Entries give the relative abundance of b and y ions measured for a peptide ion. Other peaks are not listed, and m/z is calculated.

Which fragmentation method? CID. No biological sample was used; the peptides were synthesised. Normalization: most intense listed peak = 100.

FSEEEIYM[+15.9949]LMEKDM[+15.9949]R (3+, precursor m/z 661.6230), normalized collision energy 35
mz[235.108]=8 (b2)
mz[283.142]=2 (y4(2+))
mz[322.154]=11 (y2)
mz[347.663]=3 (y5(2+))
mz[364.150]=2 (b3)
mz[413.183]=3 (y6(2+))
mz[437.181]=1 (y3)
mz[469.725]=2 (y7(2+))
mz[493.193]=5 (b4)
mz[543.243]=7 (y8(2+))
mz[565.276]=2 (y4)
mz[622.235]=5 (b5)
mz[624.775]=25 (y9(2+))
mz[681.317]=22 (y10(2+))
mz[735.320]=6 (b6)
mz[745.838]=32 (y11(2+))
mz[810.359]=48 (y12(2+))
mz[825.359]=1 (y6)
mz[831.357]=13 (b13(2+))
mz[874.881]=100 (y13(2+))
mz[898.383]=2 (b7)
mz[904.875]=2 (b14(2+))
mz[918.397]=43 (y14(2+))
mz[938.443]=1 (y7)
mz[1045.418]=1 (b8)
mz[1158.502]=2 (b9)

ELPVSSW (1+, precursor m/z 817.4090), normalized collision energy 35
mz[379.161]=4 (y3)
mz[439.255]=5 (b4)
mz[526.287]=6 (b5)
mz[575.282]=100 (y5)
mz[613.319]=17 (b6)
mz[688.366]=1 (y6)

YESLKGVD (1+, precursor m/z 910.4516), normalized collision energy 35
mz[293.113]=4 (b2)
mz[380.145]=6 (b3)
mz[418.230]=9 (y4)
mz[493.229]=7 (b4)
mz[531.314]=2 (y5)
mz[618.346]=12 (y6)
mz[621.324]=13 (b5)
mz[678.346]=13 (b6)
mz[777.414]=100 (b7)

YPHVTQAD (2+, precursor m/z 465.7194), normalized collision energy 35
mz[134.045]=11 (y1)
mz[205.082]=49 (y2)
mz[261.123]=4 (b2)
mz[299.653]=1 (b5(2+))
mz[333.140]=13 (y3)
mz[335.661]=2 (y6(2+))
mz[363.682]=14 (b6(2+))
mz[384.188]=2 (y7(2+))
mz[398.182]=7 (b3)
mz[399.201]=100 (b7(2+))
mz[434.188]=30 (y4)
mz[497.251]=25 (b4)
mz[533.257]=3 (y5)
mz[598.298]=26 (b5)
mz[670.315]=5 (y6)
mz[726.357]=87 (b6)
mz[767.368]=2 (y7)
mz[797.394]=79 (b7)

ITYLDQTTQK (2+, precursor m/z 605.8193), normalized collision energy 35
mz[215.139]=19 (b2)
mz[275.171]=7 (y2)
mz[360.680]=8 (y6(2+))
mz[376.219]=16 (y3)
mz[378.202]=31 (b3)
mz[417.222]=2 (y7(2+))
mz[477.267]=30 (y4)
mz[491.286]=30 (b4)
mz[498.753]=100 (y8(2+))
mz[549.277]=25 (y9(2+))
mz[606.313]=1 (b5)
mz[720.352]=97 (y6)
mz[734.372]=17 (b6)
mz[833.436]=53 (y7)
mz[835.420]=6 (b7)
mz[936.467]=5 (b8)
mz[996.500]=79 (y8)
mz[1064.526]=12 (b9)
mz[1097.547]=3 (y9)

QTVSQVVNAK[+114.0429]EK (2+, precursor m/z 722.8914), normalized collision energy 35
mz[230.114]=5 (b2)
mz[276.155]=7 (y2)
mz[329.182]=5 (b3)
mz[416.214]=3 (b4)
mz[515.288]=5 (y8(2+))
mz[518.293]=26 (y3)
mz[544.273]=3 (b5)
mz[558.804]=17 (y9(2+))
mz[589.330]=25 (y4)
mz[608.338]=23 (y10(2+))
mz[643.341]=7 (b6)
mz[649.839]=3 (b11(2+))
mz[658.862]=9 (y11(2+))
mz[703.373]=83 (y5)
mz[742.409]=6 (b7)
mz[802.442]=100 (y6)
mz[856.452]=5 (b8)
mz[901.510]=55 (y7)
mz[927.489]=4 (b9)
mz[1029.569]=14 (y8)
mz[1116.601]=33 (y9)
mz[1169.627]=5 (b10)
mz[1215.669]=14 (y10)
mz[1298.670]=5 (b11)

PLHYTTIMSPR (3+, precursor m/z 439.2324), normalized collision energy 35
mz[175.119]=1 (y1)
mz[245.626]=13 (y4(2+))
mz[272.172]=7 (y2)
mz[302.168]=12 (y5(2+))
mz[306.661]=12 (b5(2+))
mz[348.203]=17 (b3)
mz[352.692]=4 (y6(2+))
mz[357.184]=11 (b6(2+))
mz[359.204]=42 (y3)
mz[403.215]=2 (y7(2+))
mz[413.727]=43 (b7(2+))
mz[479.247]=10 (b8(2+))
mz[490.244]=100 (y4)
mz[511.266]=2 (b4)
mz[522.763]=1 (b9(2+))
mz[603.328]=14 (y5)
mz[609.819]=1 (y10(2+))
mz[612.314]=7 (b5)
mz[704.376]=9 (y6)
mz[713.362]=21 (b6)
mz[826.446]=12 (b7)

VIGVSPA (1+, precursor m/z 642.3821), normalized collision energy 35
mz[187.108]=4 (y2)
mz[213.160]=3 (b2)
mz[270.181]=6 (b3)
mz[274.140]=37 (y3)
mz[369.250]=17 (b4)
mz[373.208]=2 (y4)
mz[430.230]=12 (y5)
mz[456.282]=100 (b5)
mz[543.314]=6 (y6)
mz[553.334]=9 (b6)

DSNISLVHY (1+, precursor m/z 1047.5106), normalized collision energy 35
mz[319.140]=14 (y2)
mz[418.208]=11 (y3)
mz[430.193]=3 (b4)
mz[517.225]=3 (b5)
mz[531.293]=14 (y4)
mz[618.325]=10 (y5)
mz[630.309]=9 (b6)
mz[729.378]=22 (b7)
mz[731.409]=1 (y6)
mz[845.452]=4 (y7)
mz[866.437]=100 (b8)
mz[932.484]=18 (y8)

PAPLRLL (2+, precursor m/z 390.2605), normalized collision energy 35
mz[169.097]=30 (b2)
mz[306.216]=58 (y5(2+))
mz[324.713]=3 (b6(2+))
mz[341.734]=3 (y6(2+))
mz[514.371]=2 (y4)
mz[611.424]=100 (y5)
mz[682.461]=4 (y6)